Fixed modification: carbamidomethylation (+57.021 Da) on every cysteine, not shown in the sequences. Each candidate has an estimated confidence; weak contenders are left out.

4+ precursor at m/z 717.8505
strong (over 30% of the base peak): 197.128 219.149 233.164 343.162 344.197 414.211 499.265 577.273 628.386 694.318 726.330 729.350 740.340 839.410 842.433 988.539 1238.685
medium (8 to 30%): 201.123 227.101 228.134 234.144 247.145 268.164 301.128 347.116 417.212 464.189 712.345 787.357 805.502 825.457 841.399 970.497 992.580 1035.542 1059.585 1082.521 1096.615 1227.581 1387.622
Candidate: IYHYYVPVFLWCEQQITEHQSK (99%)
Molecular formula: C135H190N32O36S; Precursor mass error: -0.4 ppm; Bond coverage: 13 of 21; Taxon: Glycine max; Observed mass: 2867.373 Da; Residues the ladder does not order: I1-H3, P7-V8, F9-L10, E13-Q14, T17-E18, H19-Q20, S21-K22
Assigned peaks:
234.144 y2
499.265 y4
729.350 y6
842.433 y7
970.497 y8
1227.581 y10
1387.622 y11
694.318 y11 2+
787.357 y12 2+
414.211 b3
577.273 b4
740.340 b5
839.410 b6
1035.542 b8
344.197 y3-H2O
712.345 a5
197.128 int(VP)
219.149 int(VF-CO)
247.145 int(VF)
301.128 int(YH)
347.116 int(WC)
464.189 int(YHY)

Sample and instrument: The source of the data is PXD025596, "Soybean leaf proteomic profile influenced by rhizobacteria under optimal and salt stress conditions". The specimen is from Glycine max. Sample details: material: leaf; setting: growth chamber, vermiculite; time: 28 days after planting. The digesting enzyme was trypsin. The peptides were measured on Q Exactive HF.